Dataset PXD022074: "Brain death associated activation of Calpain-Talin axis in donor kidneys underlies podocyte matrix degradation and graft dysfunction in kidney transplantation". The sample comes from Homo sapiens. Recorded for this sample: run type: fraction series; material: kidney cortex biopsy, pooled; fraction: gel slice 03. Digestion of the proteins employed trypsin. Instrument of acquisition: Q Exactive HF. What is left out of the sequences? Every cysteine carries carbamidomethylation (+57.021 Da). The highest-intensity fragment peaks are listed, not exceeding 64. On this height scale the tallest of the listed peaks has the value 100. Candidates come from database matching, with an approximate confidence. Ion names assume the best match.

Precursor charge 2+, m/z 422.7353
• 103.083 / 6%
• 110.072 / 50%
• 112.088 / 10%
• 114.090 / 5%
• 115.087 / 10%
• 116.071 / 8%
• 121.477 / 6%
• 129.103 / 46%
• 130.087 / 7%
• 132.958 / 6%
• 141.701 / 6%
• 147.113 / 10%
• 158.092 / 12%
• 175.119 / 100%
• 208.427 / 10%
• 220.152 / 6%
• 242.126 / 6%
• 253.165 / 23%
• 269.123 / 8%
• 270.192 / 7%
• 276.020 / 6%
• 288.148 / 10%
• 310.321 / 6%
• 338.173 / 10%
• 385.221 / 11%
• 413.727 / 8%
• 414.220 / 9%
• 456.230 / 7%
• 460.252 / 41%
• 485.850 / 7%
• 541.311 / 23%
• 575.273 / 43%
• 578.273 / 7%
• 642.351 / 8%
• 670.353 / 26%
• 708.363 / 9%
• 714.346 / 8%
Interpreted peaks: 175.119 is y1, 460.252 is y4, 575.273 is y5, 288.148 is y5²⁺, 270.192 is b2, 385.221 is b3, 541.311 is b5, 670.353 is b6, 158.092 is y1-NH3, 714.346 is y6-NH3, 253.165 is b2-NH3, 413.727 is prec-H2O²⁺, 414.220 is prec-NH3²⁺, 112.088 is immonium R-NH3
What it could be: {"LRDGVER": "fairly high"}
Modifications: none
Chemical formula: C34H61N13O12
Monoisotopic mass: 843.4563 Da
Matched intensity: 57%
Bonds covered: 4 of 6
Protein's organism: Homo sapiens
Observed mass: 843.456 Da